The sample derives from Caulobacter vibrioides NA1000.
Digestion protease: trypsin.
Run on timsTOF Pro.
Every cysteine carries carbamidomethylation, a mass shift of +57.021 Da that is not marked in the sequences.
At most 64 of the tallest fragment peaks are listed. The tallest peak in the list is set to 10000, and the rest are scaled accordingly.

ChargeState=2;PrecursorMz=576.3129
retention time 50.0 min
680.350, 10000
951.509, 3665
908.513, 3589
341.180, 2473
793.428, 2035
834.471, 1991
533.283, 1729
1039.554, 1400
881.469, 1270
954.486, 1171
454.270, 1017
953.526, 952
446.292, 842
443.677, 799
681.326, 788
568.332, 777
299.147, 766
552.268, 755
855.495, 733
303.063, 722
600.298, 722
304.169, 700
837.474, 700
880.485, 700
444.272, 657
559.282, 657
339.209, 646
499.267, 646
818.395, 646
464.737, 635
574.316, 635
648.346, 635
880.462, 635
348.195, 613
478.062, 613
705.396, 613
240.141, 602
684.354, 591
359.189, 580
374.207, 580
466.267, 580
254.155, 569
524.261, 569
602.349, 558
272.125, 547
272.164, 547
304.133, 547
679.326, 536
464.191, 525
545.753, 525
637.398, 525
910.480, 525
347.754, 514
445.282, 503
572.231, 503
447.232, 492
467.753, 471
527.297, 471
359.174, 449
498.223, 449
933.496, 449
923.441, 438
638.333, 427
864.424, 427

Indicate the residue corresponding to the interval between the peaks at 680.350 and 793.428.
The distance between the peaks is 113.078, which fits the residue mass of leucine or isoleucine (L/I), 113.084.

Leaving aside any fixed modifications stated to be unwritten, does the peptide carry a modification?
Negative.

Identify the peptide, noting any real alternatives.
SIASIFAWTR (confidence 0.99)

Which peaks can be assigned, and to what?
| m/z | ion |
|---|---|
| 680.350 | y5+ |
| 951.509 | y8+ |
| 341.180 | b4-H2O+ |
| 793.428 | y6+ |
| 533.283 | y4+ |
| 454.270 | b5-H2O+ |
| 880.462 | y7+ |
| 359.189 | b4+ |
| 254.155 | b3-H2O+ |
| 272.164 | b3+ |
| 933.496 | y8-H2O+ |

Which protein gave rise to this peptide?
Isocitrate dehydrogenase [NADP] (CCNA_02607, A0A0H3C9I5), residues 327 to 336.

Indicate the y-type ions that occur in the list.
y4, y5, y6, y7 and y8.